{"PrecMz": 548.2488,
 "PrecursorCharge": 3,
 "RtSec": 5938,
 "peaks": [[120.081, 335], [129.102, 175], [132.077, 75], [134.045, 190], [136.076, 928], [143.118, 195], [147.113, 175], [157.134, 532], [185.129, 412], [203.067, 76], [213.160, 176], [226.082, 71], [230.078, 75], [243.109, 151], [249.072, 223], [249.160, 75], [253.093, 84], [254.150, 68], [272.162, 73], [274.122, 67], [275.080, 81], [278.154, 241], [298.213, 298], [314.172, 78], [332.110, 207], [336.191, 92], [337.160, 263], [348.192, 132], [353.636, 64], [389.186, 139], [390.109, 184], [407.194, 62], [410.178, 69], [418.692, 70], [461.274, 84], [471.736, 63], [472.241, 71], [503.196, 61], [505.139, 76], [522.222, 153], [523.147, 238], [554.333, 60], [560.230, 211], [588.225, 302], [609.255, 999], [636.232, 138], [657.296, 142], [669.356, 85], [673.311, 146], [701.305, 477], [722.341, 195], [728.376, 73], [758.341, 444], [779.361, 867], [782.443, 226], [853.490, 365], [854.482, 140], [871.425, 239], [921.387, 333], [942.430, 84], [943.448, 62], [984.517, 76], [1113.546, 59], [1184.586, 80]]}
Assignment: GMDHFLYGLSDEMK
Confidence in the match: 99%
Alternatives: -
Elemental formula: C72H107N17O23S2
Monoisotopic mass: 1641.7167 Da
Protein match: Presequence protease, mitochondrial (Pitrm1, Q8K411)
Residues: 972-985
Protein's organism: Mus musculus
Peak labels: 120.081: imm(F); 129.102: y1-H2O; 136.076: imm(Y); 147.113: y1; 203.067: internal SD; 253.093: internal DH; 278.154: y2; 332.110: internal SDE; 389.186: y3-H2O; 407.194: y3; 522.222: y4; 560.230: a5; 588.225: b5; 609.255: y5; 673.311: a6; 701.305: b6; 722.341: y6; 779.361: y7; 921.387: b8; 942.430: y8
Probable second peptide in the scan: ALLYLC(+57.02)GGDD [z=2] - 134.045: y1; 185.129: b2; 249.072: y2; 298.213: b3; 461.274: b4; 523.147: y5; 636.232: y6

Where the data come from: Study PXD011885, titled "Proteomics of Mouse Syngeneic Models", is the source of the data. Source species: Mus musculus. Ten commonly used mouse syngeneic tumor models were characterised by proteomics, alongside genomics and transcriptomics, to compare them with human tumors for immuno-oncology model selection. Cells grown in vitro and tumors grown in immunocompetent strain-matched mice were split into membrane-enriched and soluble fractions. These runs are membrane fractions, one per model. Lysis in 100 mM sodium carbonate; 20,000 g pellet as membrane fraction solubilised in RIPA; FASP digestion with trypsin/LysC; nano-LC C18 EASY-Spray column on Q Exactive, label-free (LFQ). Experimental condition: strain: MC38; tumor type: colorectal cancer; extract: membrane-enriched fraction. Proteolysis was carried out with trypsin. Fragment spectra were generated by HCD and measured on Q Exactive.